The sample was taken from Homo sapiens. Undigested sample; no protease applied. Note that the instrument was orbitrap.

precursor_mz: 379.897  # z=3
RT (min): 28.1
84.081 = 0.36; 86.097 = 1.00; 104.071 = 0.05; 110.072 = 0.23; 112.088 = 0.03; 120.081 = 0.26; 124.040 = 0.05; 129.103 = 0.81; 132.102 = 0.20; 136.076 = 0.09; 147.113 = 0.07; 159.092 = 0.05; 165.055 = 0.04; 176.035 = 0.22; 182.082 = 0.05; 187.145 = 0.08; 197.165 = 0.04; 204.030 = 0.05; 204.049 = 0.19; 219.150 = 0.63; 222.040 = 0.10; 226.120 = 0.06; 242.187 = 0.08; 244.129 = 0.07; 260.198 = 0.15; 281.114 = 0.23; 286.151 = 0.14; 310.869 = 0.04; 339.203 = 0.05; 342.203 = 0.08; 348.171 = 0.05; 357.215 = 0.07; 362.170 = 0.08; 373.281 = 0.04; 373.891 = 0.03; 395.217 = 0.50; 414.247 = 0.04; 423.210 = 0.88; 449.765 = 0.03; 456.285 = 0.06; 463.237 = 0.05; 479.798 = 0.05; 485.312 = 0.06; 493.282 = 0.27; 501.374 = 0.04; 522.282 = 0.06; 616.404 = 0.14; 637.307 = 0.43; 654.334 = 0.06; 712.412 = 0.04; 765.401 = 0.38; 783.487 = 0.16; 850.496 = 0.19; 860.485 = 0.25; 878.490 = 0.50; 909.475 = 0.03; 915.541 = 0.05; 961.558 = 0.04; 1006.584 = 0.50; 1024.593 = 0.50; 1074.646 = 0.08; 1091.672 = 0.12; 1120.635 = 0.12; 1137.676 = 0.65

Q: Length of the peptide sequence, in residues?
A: Residue count: 9.

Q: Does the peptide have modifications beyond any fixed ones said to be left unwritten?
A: No, nothing to report.

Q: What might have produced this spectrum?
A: REHVDKLKI
Confidence: 0.99

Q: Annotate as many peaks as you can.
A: 84.08: Imm-K-NH3 | 86.10: Imm-L/I | 110.07: Imm-H | 112.09: Imm-R-NH3 | 132.10: y1+ | 187.15: y3++ | 242.19: y2-H2O+ | 244.13: int DK | 260.20: y2+ | 286.15: b2+ | 357.22: int DKL | 373.28: y3+ | 373.89: parent-H2O+++ | 395.22: a3+ | 423.21: b3+ | 456.29: int VDKL | 485.31: int DKLK | 501.37: y4+ | 522.28: b4+ | 616.40: y5+ | 637.31: b5+ | 765.40: b6+ | 850.50: a7+ | 860.49: b7-H2O+ | 878.49: b7+ | 1006.58: b8+ | 1137.68: parent+

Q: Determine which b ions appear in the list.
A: b2, b3, b4, b5, b6, b7 and b8.

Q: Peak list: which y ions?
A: y1, y2, y3, y4 and y5.

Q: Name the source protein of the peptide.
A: Cytoplasmic dynein 1 light intermediate chain 1 (DYNC1LI1, Q9Y6G9), residues 170 to 178.

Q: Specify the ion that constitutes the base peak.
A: What appears at m/z 86.097 is Imm-L/I, namely the immonium ion of leucine or isoleucine.